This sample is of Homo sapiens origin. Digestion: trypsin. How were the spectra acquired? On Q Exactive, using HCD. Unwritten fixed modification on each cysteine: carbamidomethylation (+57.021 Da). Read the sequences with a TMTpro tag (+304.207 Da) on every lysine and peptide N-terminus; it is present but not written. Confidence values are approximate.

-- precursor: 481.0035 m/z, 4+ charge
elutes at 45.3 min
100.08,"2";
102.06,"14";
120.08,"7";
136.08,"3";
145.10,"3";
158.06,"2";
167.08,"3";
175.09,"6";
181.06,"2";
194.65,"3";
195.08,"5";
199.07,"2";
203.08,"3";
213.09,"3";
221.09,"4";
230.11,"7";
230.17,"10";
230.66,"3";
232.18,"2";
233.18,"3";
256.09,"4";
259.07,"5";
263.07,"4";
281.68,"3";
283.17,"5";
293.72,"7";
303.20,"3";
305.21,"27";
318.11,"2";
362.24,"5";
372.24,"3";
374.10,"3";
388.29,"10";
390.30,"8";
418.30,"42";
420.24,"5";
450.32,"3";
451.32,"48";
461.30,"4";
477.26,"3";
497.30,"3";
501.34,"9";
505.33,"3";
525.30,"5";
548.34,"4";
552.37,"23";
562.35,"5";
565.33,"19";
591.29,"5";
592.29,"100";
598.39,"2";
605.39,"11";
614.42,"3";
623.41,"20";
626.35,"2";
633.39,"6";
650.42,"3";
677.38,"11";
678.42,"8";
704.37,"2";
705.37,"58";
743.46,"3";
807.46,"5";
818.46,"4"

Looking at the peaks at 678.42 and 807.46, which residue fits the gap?
gap=129.04; residue=glutamate (E); residue mass=129.04

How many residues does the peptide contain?
A total of 11 residues.

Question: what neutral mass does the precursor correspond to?
1919.985 Da, from (m/z − 1.00728) × 4.

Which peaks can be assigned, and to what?
y1+ 451.32
b1+ 418.30
whole tag 305.21
b2+ 565.33
imm E 102.06
y3-NH3+ 677.38
b2-CH4SO+ 501.34
a1+ 390.30
b3+ 678.42
b4+ 807.46
y2-NH3+ 548.34
b4-CH4SO+ 743.46
a3+ 650.42
b3-CH4SO+ 614.42

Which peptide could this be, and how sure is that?
LM[+15.9949]IEM[+15.9949]DGTENK [confident, 98%]
Likely interfering peptide: DGDLIATK/3 at m/z 480.96, with b2+ 477.26, y2+ 552.37, b3+ 592.29, y3+ 623.41, b4+ 705.37, b5+ 818.46